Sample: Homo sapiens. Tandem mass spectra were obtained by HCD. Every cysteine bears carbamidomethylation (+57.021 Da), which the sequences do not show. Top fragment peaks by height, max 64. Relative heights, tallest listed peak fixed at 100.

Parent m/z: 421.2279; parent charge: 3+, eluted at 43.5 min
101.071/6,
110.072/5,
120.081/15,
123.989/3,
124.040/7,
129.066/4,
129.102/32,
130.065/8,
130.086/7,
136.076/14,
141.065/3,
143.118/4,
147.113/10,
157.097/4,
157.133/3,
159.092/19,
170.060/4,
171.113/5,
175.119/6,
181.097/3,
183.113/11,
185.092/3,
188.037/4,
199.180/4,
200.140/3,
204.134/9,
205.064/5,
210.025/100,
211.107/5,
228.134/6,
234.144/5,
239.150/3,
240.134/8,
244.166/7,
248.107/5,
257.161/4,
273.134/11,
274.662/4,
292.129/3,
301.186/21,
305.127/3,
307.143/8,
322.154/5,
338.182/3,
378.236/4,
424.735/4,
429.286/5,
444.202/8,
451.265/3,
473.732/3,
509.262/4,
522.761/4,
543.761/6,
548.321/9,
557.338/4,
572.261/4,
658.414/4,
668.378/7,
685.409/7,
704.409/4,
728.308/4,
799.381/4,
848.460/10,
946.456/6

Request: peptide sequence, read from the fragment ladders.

With m/z 421.2279 and charge 3+, the precursor has a neutral mass of 1260.662 Da.

Here is the y series, read from the C-terminus and starting from water plus a proton (19.018):
y1 147.113: +128.095 = K
y2 204.134: +57.021 = G
y3 301.186: +97.052 = P
y4 429.286: +128.100 = K
y5 557.338: +128.052 = Q
y7 848.460: +291.122 = maybe Q + Y; order not shown
Last y -> MH+ (whole peptide): 413.21 = an unresolved gap

b series, read from the N-terminus, beginning at a proton (1.007):
b 157.097: +156.090 = maybe R, or G + V; order not shown
b 228.134: +71.037 = A

From b 228.134, y 848.460 and the neutral mass: 186.08 = W

Putting the steps together: (156.090 Da)AW(291.122 Da)QKPGK. This is not a full sequence.

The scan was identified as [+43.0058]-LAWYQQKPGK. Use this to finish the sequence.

The gap of 156.090 is [+43.0058]-L, calculated 156.090.
The gap of 291.122 is YQ, calculated 291.122.
Peptide mass: 1260.662 Da (calculated).

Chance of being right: 0.99
Peak labels:
Imm-Q 101.071
a1 129.102
y1-NH3 130.086
Imm-Y 136.076
y1 147.113
b1 157.097
Imm-W 159.092
a2 200.140
y2 204.134
b2 228.134
y3 301.186
y7++ 424.735
y4 429.286
y8-NH3++ 509.262
y5 557.338
y6-NH3 668.378
y7 848.460